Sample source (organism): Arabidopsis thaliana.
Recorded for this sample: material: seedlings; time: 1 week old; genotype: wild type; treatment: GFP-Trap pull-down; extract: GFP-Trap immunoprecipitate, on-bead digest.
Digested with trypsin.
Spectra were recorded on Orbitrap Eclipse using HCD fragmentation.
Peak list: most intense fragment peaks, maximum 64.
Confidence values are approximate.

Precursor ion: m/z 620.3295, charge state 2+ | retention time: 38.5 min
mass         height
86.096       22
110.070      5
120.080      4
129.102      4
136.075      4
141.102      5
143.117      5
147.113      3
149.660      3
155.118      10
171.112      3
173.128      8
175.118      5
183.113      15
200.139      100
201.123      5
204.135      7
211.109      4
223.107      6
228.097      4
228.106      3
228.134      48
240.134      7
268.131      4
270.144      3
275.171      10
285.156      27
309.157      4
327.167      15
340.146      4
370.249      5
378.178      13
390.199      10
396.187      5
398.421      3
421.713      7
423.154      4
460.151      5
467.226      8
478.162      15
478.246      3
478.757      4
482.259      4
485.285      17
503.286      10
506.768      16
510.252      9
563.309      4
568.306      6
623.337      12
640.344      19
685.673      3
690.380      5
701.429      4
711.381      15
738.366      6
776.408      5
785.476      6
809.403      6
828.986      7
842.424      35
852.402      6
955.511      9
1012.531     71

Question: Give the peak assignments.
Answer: 147.113: y1 +K; 204.135: y2 +G; 275.171: y3 +A; 390.199: y4 +D; 503.286: y5 +I; 640.344: y6 +H; 711.381: y7 +A; 842.424: y8 +M; 421.713: y8²⁺; 955.511: y9 +I; 1012.531: y10 +G; 506.768: y10²⁺; 563.309: y11²⁺ +I; 228.134: b2 +NI; 285.156: b3 +G; 129.102: y1-H2O; 211.109: b2-NH3; 268.131: b3-NH3; 510.252: b10-NH3²⁺; 200.139: a2; 143.117: IG-CO internal; 171.112: IG internal; 340.146: MAH internal; 86.096: Imm-L/I; 110.070: Imm-H

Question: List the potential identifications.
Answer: NIGIMAHIDAGK, probability 99%

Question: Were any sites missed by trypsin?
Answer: Zero missed sites.

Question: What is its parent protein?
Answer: Elongation factor G, chloroplastic (CPEFG, Q9SI75), residues 98 to 109; it is shared, with other genes numbering 3.

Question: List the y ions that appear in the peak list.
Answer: y1, y2, y3, y4, y5, y6, y7, y8, y9, y10 and y11.

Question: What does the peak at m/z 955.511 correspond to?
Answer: Identity of m/z 955.511: y9 - the last 9 residues (IMAHIDAGK), charge 1+.